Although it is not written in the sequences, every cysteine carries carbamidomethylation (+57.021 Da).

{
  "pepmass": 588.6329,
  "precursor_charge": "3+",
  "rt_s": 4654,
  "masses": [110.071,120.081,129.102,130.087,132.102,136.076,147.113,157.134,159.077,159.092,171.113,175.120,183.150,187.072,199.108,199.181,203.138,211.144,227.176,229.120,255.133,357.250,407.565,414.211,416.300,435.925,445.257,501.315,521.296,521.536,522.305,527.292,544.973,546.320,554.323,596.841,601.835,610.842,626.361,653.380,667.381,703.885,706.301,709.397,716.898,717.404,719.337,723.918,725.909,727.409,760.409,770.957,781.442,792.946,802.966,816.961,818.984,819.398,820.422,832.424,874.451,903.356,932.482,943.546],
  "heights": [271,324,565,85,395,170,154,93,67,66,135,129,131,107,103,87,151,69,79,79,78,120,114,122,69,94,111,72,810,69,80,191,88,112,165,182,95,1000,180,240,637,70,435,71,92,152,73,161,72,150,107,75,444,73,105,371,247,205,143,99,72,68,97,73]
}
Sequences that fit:
* NDLGVGYLLLGDNDSAK	90%
Chemical formula: C76H122N20O28
Calculated monoisotopic mass: 1762.8737 Da
Error: +1.8 ppm
Intensity explained: 17%
Bond coverage: 5 of 16
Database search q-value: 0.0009
Measured neutral mass: 1762.877 Da
Matched peaks:
129.10	y1-H2O
706.30	y7
819.40	y8
136.08	Imm-Y
147.11	y1
832.42	b8
932.48	y9
130.09	y1-NH3
719.34	b7

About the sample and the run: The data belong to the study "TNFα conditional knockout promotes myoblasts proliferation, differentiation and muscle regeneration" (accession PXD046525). organism=Mus musculus. The sample: material: primary myoblasts; genotype: floxed control (Tnf flox); time: 2 days differentiation; extract: cytoplasmic protein fraction. Proteolytic enzyme: trypsin. Data were collected with HCD fragmentation on Orbitrap Exploris 480.